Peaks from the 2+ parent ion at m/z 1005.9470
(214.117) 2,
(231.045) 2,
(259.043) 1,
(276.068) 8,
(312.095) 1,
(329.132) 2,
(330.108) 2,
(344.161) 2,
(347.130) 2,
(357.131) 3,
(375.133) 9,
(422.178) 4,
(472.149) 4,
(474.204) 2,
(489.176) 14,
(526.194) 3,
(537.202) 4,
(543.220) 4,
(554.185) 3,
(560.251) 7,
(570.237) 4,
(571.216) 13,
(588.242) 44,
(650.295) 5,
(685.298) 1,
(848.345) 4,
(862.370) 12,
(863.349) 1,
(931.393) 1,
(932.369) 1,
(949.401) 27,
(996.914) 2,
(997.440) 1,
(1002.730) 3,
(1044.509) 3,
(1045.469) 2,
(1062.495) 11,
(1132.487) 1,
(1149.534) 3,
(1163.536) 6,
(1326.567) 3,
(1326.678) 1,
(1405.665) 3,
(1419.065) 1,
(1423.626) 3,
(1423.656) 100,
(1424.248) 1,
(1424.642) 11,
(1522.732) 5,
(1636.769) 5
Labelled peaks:
- 422.178: y3 +C[Carbamidomethyl]SR
- 537.202: y4 +D
- 650.295: y5 +I
- 862.370: y7 +PD
- 1163.536: y10 +TIS
- 1423.656: y12 +PY
- 1522.732: y13 +V
- 1636.769: y14 +N
- 276.068: b2 +C[Carbamidomethyl]N[Deamidated]
- 375.133: b3 +V
- 489.176: b4 +N
- 588.242: b5 +V
- 685.298: b6 +P
- 848.345: b7 +Y
- 949.401: b8 +T
- 1062.495: b9 +I
- 1149.534: b10 +S
- 1405.665: y12-H2O
- 259.043: b2-NH3
- 472.149: b4-NH3
- 570.237: b5-H2O
- 571.216: b5-NH3
- 931.393: b8-H2O
- 932.369: b8-NH3
- 1045.469: b9-NH3
- 1132.487: b10-NH3
- 560.251: a5
- 997.440: precursor-NH3 2+
- 214.117: int. VN
Candidates:
1) C[Carbamidomethyl]N[Deamidated]VNVPYTISPDIDC[Carbamidomethyl]SR - confident, 99%
Mass error: -1.4 ppm | Matched intensity: 85% | Bonds covered: 12 of 16 | Measured neutral mass: 2009.879 Da | Stretches of unproven order: C1-N2, P11-D12, C15-R17

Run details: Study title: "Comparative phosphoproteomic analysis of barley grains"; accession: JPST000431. The sample: organism: Hordeum vulgare; material: seed embryo; extract: phosphopeptide enrichment (HAMMOC). Digestion was done with trypsin. Note that the instrument was TripleTOF 5600.